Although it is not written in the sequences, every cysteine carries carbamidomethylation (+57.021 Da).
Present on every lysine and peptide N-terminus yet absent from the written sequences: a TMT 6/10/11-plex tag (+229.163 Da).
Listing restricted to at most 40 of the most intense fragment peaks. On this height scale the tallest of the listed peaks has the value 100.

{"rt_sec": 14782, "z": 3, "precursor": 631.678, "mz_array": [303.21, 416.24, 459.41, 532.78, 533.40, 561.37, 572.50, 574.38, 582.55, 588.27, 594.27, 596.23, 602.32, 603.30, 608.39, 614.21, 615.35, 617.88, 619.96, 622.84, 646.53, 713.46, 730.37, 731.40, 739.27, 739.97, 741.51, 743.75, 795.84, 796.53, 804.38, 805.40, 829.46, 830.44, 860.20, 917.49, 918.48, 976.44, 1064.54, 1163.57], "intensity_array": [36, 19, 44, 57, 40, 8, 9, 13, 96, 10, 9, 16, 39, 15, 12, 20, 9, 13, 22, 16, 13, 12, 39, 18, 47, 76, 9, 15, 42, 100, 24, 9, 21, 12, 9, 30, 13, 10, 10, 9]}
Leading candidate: GFSPADIFVQWLQR, very high, 99%
Modified residues: only the fixed ones | Chemical formula: C87[13C]4H134N21[15N]O22 | Share of listed intensity explained: 61% | Cleavages seen: 8 of 13 | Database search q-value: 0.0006
Peak identities: b9++ (582.55) | b8++ (532.78) | b11++ (739.27) | b7++ (459.41) | b12++ (795.84) | y5 (730.37) | y4 (602.32) | y2 (303.21) | b7 (917.49) | b6 (804.38) | y6 (829.46) | y3 (416.24) | y5 isotope (731.40) | y4 isotope (603.30) | b10++ (646.53) | b7 isotope (918.48) | y5-NH3 (713.46) | y6 isotope (830.44) | y7 (976.44) | b8 (1064.54) | b6 isotope (805.40) | b13++ (860.20) | b9 (1163.57)

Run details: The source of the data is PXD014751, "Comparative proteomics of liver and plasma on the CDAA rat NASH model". Taxonomy: Rattus norvegicus. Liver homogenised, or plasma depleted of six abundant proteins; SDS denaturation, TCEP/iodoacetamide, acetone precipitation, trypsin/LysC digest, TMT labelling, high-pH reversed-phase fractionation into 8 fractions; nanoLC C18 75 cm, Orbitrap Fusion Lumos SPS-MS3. Recorded for this sample: strain: Han Wistar (RjHan:WI); time: 12 weeks on diet; diet: CDAA and CSAA animals mixed in one TMT plex. Peptides were produced with trypsin as the protease. MS/MS on Orbitrap Fusion Lumos, fragmentation by CID. MS2 resolution: low (0.5 m/z tolerance).